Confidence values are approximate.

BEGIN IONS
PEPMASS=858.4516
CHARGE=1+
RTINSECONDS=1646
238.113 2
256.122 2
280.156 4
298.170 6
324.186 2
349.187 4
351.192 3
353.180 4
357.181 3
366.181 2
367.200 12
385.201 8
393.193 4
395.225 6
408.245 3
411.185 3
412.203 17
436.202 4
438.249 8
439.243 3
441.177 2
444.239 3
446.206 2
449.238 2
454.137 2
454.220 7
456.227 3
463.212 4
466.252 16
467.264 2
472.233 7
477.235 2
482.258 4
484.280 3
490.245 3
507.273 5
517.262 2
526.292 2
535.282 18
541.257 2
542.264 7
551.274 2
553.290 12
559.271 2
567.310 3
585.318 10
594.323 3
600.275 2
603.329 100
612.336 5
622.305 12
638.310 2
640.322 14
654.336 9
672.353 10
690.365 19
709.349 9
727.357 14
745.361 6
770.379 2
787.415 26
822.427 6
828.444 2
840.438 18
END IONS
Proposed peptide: APSPLSSSL (prob. 0.50); alternatively APSPTVSSL (prob. 0.50)
More than one sequence is compatible with the scan.
Fragment assignments, taking the likeliest candidate:
ion	m/z
b3	256.122
SPL internal	298.170
b4	353.180
SPLS internal	385.201
y4	393.193
PSPL internal	395.225
b5	466.252
PLSSS internal	472.233
PSPLS internal	482.258
b6-18	535.282
b6	553.290
y6-18	585.318
y6	603.329
a7	612.336
b7-18	622.305
b7	640.322
y7-18	672.353
y7	690.365
b8-18	709.349
b8	727.357
y8	787.415
precursor-18	840.438

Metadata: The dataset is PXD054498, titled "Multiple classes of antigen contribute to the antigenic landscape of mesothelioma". The material is from Homo sapiens. Experimental condition: material: pleural effusion cells; clinical group: epithelioid malignant pleural mesothelioma; extract: HLA class I peptides (W6/32 immunoprecipitation). Prep note: protease digestion skipped. The instrument was Bruker Daltonics timsTOF series.